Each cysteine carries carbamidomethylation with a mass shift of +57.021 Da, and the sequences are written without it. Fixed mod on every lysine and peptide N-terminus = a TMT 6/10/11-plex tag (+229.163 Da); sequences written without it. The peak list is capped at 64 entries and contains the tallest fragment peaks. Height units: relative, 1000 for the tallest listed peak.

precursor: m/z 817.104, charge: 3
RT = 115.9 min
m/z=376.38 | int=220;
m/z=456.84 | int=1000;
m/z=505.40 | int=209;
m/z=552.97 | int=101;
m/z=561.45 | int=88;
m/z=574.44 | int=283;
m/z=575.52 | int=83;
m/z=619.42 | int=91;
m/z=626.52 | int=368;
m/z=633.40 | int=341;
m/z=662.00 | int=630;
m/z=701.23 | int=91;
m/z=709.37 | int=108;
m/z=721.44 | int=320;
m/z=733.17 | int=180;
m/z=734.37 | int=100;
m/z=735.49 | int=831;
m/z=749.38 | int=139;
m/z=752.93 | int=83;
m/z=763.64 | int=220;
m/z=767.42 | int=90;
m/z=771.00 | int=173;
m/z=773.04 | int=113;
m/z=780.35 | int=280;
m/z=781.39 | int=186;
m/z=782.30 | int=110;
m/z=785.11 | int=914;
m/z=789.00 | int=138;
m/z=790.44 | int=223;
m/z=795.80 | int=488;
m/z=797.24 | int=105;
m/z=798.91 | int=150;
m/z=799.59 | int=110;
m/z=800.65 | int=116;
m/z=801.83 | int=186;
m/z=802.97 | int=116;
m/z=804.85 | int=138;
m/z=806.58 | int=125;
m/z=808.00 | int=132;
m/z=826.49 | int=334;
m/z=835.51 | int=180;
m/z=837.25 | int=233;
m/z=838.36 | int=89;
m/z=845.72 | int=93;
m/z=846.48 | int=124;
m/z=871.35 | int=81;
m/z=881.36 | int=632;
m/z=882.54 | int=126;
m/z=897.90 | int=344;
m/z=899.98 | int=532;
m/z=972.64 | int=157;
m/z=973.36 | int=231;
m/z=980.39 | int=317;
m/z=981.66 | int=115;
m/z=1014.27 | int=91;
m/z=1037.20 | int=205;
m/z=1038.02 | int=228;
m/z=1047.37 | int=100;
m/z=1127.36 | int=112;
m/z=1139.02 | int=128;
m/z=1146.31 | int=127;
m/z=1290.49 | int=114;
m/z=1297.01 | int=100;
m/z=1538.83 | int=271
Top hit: HVQDQPLGM[Oxidation]AFVTFQEK
Confidence in the match: confident, 99%
Formula: C105[13C]8H175N25[15N]2O31S
Calculated mass: 2448.2877 Da
Explained intensity: 48%
Backbone bonds with an ion: 12 of 16
From protein: Mechanosensitive cation channel TMEM63A (TMEM63A, O94886)
Order taken from the database: H1-D4, P6-L7
Assigned peaks: {"376.38": "y1", "505.40": "y2", "633.40": "y3", "780.35": "y4", "881.36": "y5", "980.39": "y6", "1127.36": "y7", "871.35": "y13^2+", "709.37": "b4", "837.25": "b5", "1047.37": "b7", "552.97": "b8^2+", "626.52": "b9^2+", "662.00": "b10^2+", "735.49": "b11^2+", "785.11": "b12^2+", "835.51": "b13^2+", "973.36": "b15^2+", "826.49": "b13-H2O^2+", "899.98": "b14-H2O^2+", "838.36": "b5 isotope", "882.54": "y5 isotope"}

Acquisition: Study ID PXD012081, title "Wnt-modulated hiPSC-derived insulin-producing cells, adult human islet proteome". The sample is from Homo sapiens. Recorded for this sample: run type: fraction series; material: hiPSC-derived pancreatic endocrine cells and adult pancreatic islets (mixed in TMT pool); extract: basic pH reversed-phase peptide fraction. Enzyme: trypsin. Acquisition details: instrument Orbitrap Fusion, fragmentation CID. MS2 resolution: low (0.5 m/z tolerance).